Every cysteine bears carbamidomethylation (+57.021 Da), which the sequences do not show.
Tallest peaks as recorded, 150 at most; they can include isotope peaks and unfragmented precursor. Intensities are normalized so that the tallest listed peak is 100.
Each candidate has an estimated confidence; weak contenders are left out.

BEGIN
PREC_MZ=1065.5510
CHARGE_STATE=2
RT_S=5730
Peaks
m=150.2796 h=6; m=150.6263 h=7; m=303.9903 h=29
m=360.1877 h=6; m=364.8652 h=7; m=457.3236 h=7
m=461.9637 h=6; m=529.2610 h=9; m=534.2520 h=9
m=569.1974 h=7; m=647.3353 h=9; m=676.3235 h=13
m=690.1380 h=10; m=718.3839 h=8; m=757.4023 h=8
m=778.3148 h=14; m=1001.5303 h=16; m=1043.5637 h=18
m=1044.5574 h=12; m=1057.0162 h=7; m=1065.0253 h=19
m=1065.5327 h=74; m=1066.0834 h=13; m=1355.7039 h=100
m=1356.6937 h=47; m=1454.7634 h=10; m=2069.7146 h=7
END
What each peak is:
  718.3839 y6
  1043.5637 y9 +PDL
  1355.7039 y12 +PSQ
  1454.7634 y13 +V
  529.2610 b5
  676.3235 b6 +F
  757.4023 b7-H2O
  1057.0162 p-NH3 2+
Candidate peptides: {"AIQTDFVPSQPDLDTILEK": 0.90}
Chemical formula: C95H152N22O33
Theoretical neutral mass: 2129.0892 Da
Intensity explained: 36%
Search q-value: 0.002
Organism: Bos taurus

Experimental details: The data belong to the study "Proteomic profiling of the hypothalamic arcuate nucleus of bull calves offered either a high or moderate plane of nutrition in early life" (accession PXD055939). Source organism: Bos taurus. Recorded for this sample: material: hypothalamic arcuate nucleus. Digestion of the proteins employed trypsin. Spectra were recorded on Q Exactive HF using HCD fragmentation.